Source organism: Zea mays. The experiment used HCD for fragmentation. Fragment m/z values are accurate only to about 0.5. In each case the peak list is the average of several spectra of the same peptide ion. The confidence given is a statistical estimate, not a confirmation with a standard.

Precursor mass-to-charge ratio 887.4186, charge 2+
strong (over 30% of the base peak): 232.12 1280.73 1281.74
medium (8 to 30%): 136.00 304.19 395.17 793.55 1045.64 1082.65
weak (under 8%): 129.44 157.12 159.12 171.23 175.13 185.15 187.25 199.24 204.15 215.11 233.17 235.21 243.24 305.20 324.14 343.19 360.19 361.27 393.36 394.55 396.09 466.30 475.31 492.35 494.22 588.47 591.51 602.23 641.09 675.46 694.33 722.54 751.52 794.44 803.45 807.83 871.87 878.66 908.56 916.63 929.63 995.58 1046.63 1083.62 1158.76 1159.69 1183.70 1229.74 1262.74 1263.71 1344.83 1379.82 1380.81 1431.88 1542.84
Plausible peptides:
1. AC[+57.0215]YVPTSSDAMVVAFR [almost certain, 99%]
Calculated mass: 1772.8226 Da
Explained intensity: 72%
Residues the ladder does not order: A1-C2, P5-T6, A14-F15
Marked peaks: 136.00 Imm-Y, 157.12 y1-H2O, 175.13 y1, 204.15 a2, 232.12 b2, 304.19 y2-H2O, 393.36 y3, 395.17 b3, 396.09 b3 isotope, 466.30 a4, 475.31 y4-NH3, 492.35 y4, 494.22 b4, 591.51 y5, 641.09 y12++, 722.54 y6, 751.52 a7, 793.55 y7, 794.44 y7 isotope, 878.66 precursor-H2O++, 908.56 y8, 995.58 y9, 1082.65 y10, 1083.62 y10 isotope, 1262.74 y12-H2O, 1280.73 y12, 1281.74 y12 isotope, 1379.82 y13, 1380.81 y13 isotope, 1542.84 y14